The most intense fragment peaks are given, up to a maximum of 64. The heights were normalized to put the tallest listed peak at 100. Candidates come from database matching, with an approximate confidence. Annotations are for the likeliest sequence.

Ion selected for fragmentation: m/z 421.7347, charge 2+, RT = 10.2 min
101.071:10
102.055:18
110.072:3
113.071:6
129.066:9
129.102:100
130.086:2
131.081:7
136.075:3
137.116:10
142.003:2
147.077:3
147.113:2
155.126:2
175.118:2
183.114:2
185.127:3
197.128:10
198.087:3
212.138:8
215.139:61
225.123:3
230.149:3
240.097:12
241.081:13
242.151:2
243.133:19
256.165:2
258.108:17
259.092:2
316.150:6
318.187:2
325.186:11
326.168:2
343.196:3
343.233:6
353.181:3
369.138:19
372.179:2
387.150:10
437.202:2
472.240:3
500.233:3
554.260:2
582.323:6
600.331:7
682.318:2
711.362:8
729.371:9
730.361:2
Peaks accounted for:
185.127 y1
600.331 y5
729.371 y6
243.133 b2
472.240 b4
582.323 y5-H2O
711.362 y6-H2O
225.123 b2-H2O
326.168 b3-H2O
215.139 a2
101.071 Q immonium
102.055 E immonium
Top hit: LETQVSR(+10.01) 0.80
Neutral mass: 841.455 Da

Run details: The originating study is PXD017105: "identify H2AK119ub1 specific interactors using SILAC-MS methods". The material is from Homo sapiens. Sample conditions: strain: HEK293T; material: nuclear extract pull-down; extract: mononucleosome pull-down, in-gel digest; bait: H2AK119ub1 mononucleosome and unmodified H2A mononucleosome mixed. The digestion used trypsin. Which instrument and fragmentation? Q Exactive and HCD.